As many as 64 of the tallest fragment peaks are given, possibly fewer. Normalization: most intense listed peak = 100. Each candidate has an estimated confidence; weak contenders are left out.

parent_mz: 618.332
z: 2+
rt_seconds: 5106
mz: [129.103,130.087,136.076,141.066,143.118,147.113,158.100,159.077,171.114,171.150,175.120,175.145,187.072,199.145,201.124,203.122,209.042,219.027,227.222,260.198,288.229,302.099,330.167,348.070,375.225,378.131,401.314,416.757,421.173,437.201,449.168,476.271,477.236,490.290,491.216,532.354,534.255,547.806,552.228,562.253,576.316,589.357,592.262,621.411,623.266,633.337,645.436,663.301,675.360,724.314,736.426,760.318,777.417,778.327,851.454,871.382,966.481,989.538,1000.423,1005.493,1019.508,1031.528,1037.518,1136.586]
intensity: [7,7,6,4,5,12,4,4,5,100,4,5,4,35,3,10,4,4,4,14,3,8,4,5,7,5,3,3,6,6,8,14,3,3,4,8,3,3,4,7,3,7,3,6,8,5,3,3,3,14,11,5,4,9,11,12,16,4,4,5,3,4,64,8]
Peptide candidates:
* VVADDFLTDIK (confidence 99%)
Formula: C56H90N12O19; Monoisotopic mass: 1234.6445 Da; Matched intensity: 65%; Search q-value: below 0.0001; Protein's organism: Danio rerio; Precursor neutral mass: 1234.649 Da; Order not shown by the fragments: none
Peak assignments: 129.103 (y1-H2O), 130.087 (y1-NH3), 143.118 (internal VA-CO), 147.113 (y1), 159.077 (internal AD-CO), 171.114 (internal VA), 171.150 (a2), 187.072 (internal AD), 199.145 (b2), 260.198 (y2), 302.099 (internal ADD), 330.167 (internal LTD), 375.225 (y3), 378.131 (internal DDF), 449.168 (internal ADDF), 476.271 (y4), 477.236 (internal DFLT), 491.216 (internal DDFL), 589.357 (y5), 736.426 (y6), 851.454 (y7), 966.481 (y8), 1019.508 (y9-H2O), 1037.518 (y9), 1136.586 (y10)

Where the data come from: The analysed material came from Danio rerio. Protein cleavage by trypsin. Fragmentation = HCD.